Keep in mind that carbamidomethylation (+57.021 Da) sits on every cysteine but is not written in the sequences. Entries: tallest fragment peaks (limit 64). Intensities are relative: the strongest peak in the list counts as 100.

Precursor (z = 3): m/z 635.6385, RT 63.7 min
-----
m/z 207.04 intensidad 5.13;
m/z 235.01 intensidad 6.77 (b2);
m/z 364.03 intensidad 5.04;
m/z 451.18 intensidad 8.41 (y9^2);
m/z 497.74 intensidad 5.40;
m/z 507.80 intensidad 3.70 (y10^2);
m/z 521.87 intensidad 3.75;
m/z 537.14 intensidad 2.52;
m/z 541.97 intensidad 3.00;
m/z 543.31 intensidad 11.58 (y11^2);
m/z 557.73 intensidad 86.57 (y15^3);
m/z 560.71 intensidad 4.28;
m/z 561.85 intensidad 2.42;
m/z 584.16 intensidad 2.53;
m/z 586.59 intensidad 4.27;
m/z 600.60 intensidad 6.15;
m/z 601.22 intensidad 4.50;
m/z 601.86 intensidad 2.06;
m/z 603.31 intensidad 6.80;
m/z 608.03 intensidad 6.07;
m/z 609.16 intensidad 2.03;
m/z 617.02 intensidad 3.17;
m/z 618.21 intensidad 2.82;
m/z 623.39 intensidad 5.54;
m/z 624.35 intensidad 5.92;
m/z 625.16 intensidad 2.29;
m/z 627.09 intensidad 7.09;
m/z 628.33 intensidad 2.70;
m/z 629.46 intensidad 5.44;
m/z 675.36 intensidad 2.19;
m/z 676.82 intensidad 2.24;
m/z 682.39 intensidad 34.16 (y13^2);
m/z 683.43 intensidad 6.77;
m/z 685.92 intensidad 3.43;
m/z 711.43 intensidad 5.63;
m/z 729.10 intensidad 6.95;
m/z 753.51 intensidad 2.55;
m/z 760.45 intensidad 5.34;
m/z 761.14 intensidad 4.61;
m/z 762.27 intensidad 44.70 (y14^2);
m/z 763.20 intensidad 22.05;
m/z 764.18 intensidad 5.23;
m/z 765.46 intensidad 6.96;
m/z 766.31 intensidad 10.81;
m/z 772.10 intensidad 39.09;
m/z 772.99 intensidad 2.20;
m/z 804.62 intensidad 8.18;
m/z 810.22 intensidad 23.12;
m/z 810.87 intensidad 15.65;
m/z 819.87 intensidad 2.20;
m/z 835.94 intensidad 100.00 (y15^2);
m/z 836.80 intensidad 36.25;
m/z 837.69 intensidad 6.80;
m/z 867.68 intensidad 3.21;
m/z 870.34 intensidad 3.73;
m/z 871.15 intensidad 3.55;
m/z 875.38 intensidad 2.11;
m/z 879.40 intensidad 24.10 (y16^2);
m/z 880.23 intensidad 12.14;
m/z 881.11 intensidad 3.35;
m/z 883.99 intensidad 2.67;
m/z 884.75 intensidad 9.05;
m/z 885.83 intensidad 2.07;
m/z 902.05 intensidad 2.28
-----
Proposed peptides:
  FSFCYDALHGVAGVYAK, probability 99%
PTMs: only the fixed ones
Chemical formula: C89H125N21O24S
Precursor error: +0.5 ppm
Intensity explained: 47%
Backbone bonds with an ion: 7 of 16
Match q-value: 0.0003
Order not fixed by the main ion series: Y5-D6, H9-K17

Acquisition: The proteins had been digested by trypsin. Fragment ions were generated by CID. Fragment tolerance: 0.5 m/z.